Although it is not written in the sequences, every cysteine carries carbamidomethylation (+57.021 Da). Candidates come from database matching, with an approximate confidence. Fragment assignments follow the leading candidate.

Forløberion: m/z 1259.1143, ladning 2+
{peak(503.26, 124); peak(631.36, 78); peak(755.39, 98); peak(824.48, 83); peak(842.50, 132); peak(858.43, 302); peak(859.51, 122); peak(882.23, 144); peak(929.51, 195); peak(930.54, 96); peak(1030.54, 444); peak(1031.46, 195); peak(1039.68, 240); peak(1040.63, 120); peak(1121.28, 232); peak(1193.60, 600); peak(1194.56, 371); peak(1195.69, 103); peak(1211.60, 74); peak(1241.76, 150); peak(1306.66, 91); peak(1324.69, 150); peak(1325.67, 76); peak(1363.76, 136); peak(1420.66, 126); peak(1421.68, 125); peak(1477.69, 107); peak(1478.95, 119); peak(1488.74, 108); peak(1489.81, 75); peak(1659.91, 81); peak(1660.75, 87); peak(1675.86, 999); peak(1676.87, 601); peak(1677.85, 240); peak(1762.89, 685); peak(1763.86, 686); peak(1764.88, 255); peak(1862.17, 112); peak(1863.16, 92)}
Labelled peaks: 503.26 = y5, 631.36 = y6, 858.43 = y8, 929.51 = y9, 1030.54 = y10, 1193.60 = y11, 1306.66 = y12, 1363.76 = y13, 1420.66 = y14, 1477.69 = y15, 1675.86 = y17, 1762.89 = y18, 882.23 = y18 2+, 1039.68 = y21 2+, 1121.28 = y22 2+, 755.39 = b6, 842.50 = b7, 1211.60 = b12, 1324.69 = b13, 1659.91 = b16, 824.48 = b7-H2O, 859.51 = y8 13C, 930.54 = y9 13C, 1031.46 = y10 13C, 1194.56 = y11 13C, 1325.67 = b13 13C, 1421.68 = y14 13C, 1660.75 = b16 13C, 1676.87 = y17 13C, 1763.86 = y18 13C
Best hit: LYYTDVSPTGGGIYTANLQGGDVR, 0.99
Modifications: none
Monoisotopic mass: 2516.2183 Da
Intensity explained: 84%

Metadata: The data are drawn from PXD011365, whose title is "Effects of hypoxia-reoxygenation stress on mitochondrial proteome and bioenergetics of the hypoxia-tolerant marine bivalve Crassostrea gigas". The analysed material came from Magallana gigas. Proteins were cut into peptides with trypsin. MS2 resolution: low (0.5 m/z tolerance).